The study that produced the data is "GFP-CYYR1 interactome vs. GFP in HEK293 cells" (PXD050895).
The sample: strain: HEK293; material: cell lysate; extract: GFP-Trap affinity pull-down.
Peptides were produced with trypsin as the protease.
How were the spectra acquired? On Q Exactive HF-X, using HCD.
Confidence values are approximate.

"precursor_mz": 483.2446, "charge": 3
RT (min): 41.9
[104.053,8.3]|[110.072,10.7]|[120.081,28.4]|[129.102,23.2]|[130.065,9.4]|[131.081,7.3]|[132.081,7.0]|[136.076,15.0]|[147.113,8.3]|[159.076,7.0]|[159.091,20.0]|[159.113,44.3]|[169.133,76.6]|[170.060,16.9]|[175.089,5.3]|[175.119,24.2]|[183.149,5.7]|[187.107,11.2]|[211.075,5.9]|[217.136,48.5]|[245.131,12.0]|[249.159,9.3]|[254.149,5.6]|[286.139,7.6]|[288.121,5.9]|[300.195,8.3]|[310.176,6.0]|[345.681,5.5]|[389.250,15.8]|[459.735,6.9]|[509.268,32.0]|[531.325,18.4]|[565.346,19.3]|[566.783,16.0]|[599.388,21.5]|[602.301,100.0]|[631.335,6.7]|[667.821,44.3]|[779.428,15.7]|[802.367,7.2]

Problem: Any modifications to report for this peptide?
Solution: Nope.

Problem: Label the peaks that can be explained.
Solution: {"y1": 175.119, "y5++": 345.681, "y7++": 459.735, "y8++": 509.268, "y9++": 566.783, "y10++": 602.301, "y11++": 667.821, "b2": 245.131, "y6-NH3": 802.367, "a2": 217.136, "ADV internal": 286.139, "imm(M)": 104.053}

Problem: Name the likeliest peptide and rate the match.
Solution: LMADVVEEETRR - 0.99

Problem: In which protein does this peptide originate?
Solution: mRNA-decapping enzyme 1A (DCP1A, Q9NPI6), residues 121 to 132.

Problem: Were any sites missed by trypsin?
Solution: Count: 1. Location: after R11.

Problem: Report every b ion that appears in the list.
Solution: b2.

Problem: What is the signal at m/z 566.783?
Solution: The signal at m/z 566.783 corresponds to y9++, namely the last 9 residues (DVVEEETRR), charge 2+.